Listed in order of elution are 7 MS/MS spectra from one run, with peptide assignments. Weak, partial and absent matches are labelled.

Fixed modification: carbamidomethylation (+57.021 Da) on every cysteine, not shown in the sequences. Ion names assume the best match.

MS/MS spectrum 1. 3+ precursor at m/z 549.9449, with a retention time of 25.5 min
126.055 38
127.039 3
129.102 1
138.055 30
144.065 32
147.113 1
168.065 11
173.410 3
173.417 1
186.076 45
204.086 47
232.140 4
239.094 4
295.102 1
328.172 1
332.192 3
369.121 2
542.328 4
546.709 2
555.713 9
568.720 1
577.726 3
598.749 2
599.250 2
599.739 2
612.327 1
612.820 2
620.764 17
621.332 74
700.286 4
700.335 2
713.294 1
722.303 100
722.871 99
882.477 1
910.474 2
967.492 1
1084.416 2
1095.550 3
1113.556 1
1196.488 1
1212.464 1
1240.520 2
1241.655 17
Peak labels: 147.113 [y1 +K] | 332.192 [y3 +GQ] | 542.328 [y5 +PL] | 328.172 [b3 +GRN] | 700.335 [b7] | 910.474 [b9 +PL] | 967.492 [b10 +G] | 1095.550 [b11 +Q] | 129.102 [y1-18] | 882.477 [a9] | 138.055 [HexNAc fragment] | 144.065 [HexNAc fragment] | 168.065 [HexNAc-2H2O] | 186.076 [HexNAc-H2O] | 204.086 [HexNAc] | 621.332 [Y0^2] | 722.871 [Y1^2] | 1241.655 [Y0]
Suggested sequence: GRNPSSTPLGQK with O-linked sugar of composition HexNAc2 (+406.159 Da); the site is not settled (90%)
Observed mass: 1646.813 Da

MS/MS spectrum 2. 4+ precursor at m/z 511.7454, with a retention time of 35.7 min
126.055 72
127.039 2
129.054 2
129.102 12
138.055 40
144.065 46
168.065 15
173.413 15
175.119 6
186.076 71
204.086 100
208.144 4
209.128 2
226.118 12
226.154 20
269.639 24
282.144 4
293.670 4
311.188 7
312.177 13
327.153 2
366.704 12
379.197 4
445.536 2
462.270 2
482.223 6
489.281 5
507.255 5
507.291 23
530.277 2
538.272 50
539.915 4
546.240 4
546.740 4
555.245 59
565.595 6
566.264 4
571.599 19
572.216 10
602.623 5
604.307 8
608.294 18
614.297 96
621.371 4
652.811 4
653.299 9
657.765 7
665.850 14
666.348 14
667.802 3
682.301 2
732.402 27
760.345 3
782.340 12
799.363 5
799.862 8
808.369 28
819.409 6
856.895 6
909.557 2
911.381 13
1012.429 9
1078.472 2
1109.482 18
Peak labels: 175.119 [y1 +R] | 312.177 [y2 +H] | 538.272 [y4 +PE] | 269.639 [y4^2] | 653.299 [y5 +D] | 327.153 [y5^2] | 782.340 [y6 +E] | 911.381 [y7 +E] | 1012.429 [y8 +T] | 1109.482 [y9 +P] | 555.245 [y9^2] | 667.802 [y11^2 +PQ] | 445.536 [y11^3] | 808.369 [y14^2 +PPS] | 856.895 [y15^2 +P] | 571.599 [y15^3] | 226.154 [b2 +KP] | 507.291 [b5 +PPS] | 732.402 [b7 +PQ] | 366.704 [b7^2] | 530.277 [b10^2 +PTE] | 546.240 [y9-18^2] | 799.363 [y14-18^2] | 799.862 [y14-17^2] | 208.144 [b2-18] | 209.128 [b2-17] | 489.281 [b5-18] | 293.670 [b6-18^2] | 138.055 [HexNAc fragment] | 144.065 [HexNAc fragment] | 168.065 [HexNAc-2H2O] | 186.076 [HexNAc-H2O] | 204.086 [HexNAc] | 614.297 [Y0^3] | 226.118 [int PQ] | 282.144 [int PPS] | 379.197 [int PPPS] | 507.255 [int PPSPQ] | 572.216 [int PTEED] | 604.307 [int PPPSPQ] | 682.301 [int PQPTEE] | 546.740 [y9-18^2 M+1]
Suggested sequence: KPPPSPQPTEEDPEHR, carrying O-linked sugar of composition HexNAc1 (+203.079 Da) at an undetermined site (90%)
Observed mass: 2042.952 Da

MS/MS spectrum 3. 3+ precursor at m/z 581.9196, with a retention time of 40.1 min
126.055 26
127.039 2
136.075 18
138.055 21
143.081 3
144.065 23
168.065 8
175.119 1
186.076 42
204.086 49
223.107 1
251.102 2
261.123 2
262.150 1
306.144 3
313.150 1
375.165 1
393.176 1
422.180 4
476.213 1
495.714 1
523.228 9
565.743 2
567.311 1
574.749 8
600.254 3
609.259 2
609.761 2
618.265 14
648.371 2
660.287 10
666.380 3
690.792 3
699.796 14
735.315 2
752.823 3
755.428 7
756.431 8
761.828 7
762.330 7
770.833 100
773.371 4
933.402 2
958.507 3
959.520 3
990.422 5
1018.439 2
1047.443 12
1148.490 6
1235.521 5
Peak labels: 175.119 [y1 +R] | 262.150 [y2 +S] | 422.180 [y3 +C] | 523.228 [y4 +T] | 660.287 [y5 +H] | 773.371 [y6 +L] | 933.402 [y7 +C] | 990.422 [y8 +G] | 495.714 [y8^2] | 1047.443 [y9 +G] | 1148.490 [y10 +T] | 574.749 [y10^2] | 1235.521 [y11 +S] | 618.265 [y11^2] | 699.796 [y12^2 +Y] | 735.315 [y13^2 +A] | 143.081 [b2 +AA] | 306.144 [b3 +Y] | 393.176 [b4 +S] | 1018.439 [b10] | 565.743 [y10-18^2] | 609.259 [y11-18^2] | 690.792 [y12-18^2] | 375.165 [b4-18] | 476.213 [b5-18] | 138.055 [HexNAc fragment] | 144.065 [HexNAc fragment] | 168.065 [HexNAc-2H2O] | 186.076 [HexNAc-H2O] | 204.086 [HexNAc] | 770.833 [Y0^2] | 223.107 [int YS-28] | 251.102 [int YS] | 136.075 [Imm-Y] | 609.761 [y11-18^2 M+1]
Suggested sequence: AAYSTGGCLHTCSR and O-linked sugar of composition HexNAc1 (+203.079 Da), position not fixed by the fragments (90%)
Observed mass: 1742.737 Da

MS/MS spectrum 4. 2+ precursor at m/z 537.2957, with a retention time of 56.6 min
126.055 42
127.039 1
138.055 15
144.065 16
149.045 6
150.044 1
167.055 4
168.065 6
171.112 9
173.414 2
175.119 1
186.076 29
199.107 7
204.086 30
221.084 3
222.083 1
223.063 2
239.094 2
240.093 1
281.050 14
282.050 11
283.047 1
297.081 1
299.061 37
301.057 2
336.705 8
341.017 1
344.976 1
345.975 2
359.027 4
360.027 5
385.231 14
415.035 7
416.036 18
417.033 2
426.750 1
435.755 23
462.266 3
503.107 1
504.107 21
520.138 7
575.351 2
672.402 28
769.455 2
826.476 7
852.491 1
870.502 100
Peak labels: 175.119 [y1 +R] | 462.266 [y4 +SSL] | 575.351 [y5 +L] | 672.402 [y6 +P] | 336.705 [y6^2] | 769.455 [y7 +P] | 385.231 [y7^2] | 199.107 [b2 +TP] | 171.112 [a2] | 138.055 [HexNAc fragment] | 144.065 [HexNAc fragment] | 168.065 [HexNAc-2H2O] | 186.076 [HexNAc-H2O] | 204.086 [HexNAc] | 435.755 [Y0^2] | 870.502 [Y0]
Suggested sequence: TPPLSSLR with O-linked sugar of composition HexNAc1 (+203.079 Da) (unlocalised) (90%)
Observed mass: 1072.577 Da

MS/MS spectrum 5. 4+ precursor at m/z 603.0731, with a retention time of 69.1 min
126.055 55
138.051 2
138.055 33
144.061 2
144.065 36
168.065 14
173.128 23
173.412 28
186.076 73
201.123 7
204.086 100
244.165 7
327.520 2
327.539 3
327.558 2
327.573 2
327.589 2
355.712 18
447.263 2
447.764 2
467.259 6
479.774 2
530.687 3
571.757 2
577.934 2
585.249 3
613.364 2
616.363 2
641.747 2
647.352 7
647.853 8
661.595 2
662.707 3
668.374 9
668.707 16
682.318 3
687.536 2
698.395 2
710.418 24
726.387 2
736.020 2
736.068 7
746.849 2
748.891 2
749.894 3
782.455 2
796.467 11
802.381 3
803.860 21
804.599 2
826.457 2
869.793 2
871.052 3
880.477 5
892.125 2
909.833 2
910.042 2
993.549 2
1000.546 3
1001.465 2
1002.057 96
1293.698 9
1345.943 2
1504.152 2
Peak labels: nothing assigned
Suggested sequence: not identified
Observed mass: 2408.263 Da

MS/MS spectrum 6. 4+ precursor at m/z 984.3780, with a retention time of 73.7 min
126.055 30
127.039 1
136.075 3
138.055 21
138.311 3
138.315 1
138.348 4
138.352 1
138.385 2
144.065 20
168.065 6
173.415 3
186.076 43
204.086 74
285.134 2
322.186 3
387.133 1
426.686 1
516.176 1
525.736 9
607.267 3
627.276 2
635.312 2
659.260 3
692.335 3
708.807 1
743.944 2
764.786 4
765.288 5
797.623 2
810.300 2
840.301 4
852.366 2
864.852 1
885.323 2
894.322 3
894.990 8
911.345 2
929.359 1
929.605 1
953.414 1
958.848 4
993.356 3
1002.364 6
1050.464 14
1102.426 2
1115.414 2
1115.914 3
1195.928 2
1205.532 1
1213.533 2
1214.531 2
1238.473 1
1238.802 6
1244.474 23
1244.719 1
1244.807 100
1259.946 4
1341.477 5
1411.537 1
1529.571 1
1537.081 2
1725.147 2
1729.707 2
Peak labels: 322.186 [y2 +FR] | 635.312 [y5 +PSE] | 692.335 [y6 +G] | 852.366 [y7 +C] | 426.686 [y7^2] | 953.414 [y8 +T] | 1050.464 [y9 +P] | 525.736 [y9^2] | 1213.533 [y10 +Y] | 607.267 [y10^2] | 864.852 [y14^2] | 1102.426 [y19^2] | 1537.081 [y26^2] | 285.134 [b2 +HF] | 659.260 [b5 +VCD] | 911.345 [b7 +HD] | 764.786 [b12^2] | 894.322 [b15^2 +GSD] | 958.848 [b16^2 +E] | 1002.364 [b17^2 +S] | 1115.414 [b19^2 +PE] | 743.944 [b19^3] | 1259.946 [b21^2 +CE] | 840.301 [b21^3] | 1341.477 [b22^2 +Y] | 885.323 [b15-18^2] | 993.356 [b17-18^2] | 138.055 [HexNAc fragment] | 144.065 [HexNAc fragment] | 168.065 [HexNAc-2H2O] | 186.076 [HexNAc-H2O] | 204.086 [HexNAc] | 1244.474 [Y0^3] | 387.133 [int PEC] | 516.176 [int PECE] | 136.075 [Imm-Y] | 765.288 [b12^2 M+1] | 1115.914 [b19^2 M+1] | 1214.531 [y10 M+1]
Suggested sequence: HFVCDHDRDCADGSDESPECEYPTCGPSEFR + O-linked sugar of composition HexNAc1 (+203.079 Da) (site open) (90%)
Observed mass: 3933.483 Da

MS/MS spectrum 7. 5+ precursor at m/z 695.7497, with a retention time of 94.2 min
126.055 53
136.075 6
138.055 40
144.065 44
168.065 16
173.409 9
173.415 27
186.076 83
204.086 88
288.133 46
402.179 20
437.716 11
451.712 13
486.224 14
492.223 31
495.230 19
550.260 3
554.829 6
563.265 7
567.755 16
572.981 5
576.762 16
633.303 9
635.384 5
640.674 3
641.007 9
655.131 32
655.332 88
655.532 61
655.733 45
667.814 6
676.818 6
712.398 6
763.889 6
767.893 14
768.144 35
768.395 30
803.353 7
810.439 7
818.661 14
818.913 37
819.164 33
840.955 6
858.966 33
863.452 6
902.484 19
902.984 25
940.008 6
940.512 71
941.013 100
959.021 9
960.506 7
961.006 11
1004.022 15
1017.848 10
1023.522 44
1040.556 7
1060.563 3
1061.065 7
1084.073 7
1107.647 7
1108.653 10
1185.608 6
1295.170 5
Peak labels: nothing assigned
Suggested sequence: not identified
Observed mass: 3473.712 Da

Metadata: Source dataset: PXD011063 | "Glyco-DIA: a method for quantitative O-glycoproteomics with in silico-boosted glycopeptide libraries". Sampled organism(s): Homo sapiens. Method development for quantitative O-glycoproteomics using data-independent acquisition with a spectral library of core1 O-glycopeptides built from cell lines and human serum. Enzyme used for proteolysis: trypsin. Which instrument and fragmentation? Orbitrap Fusion and HCD.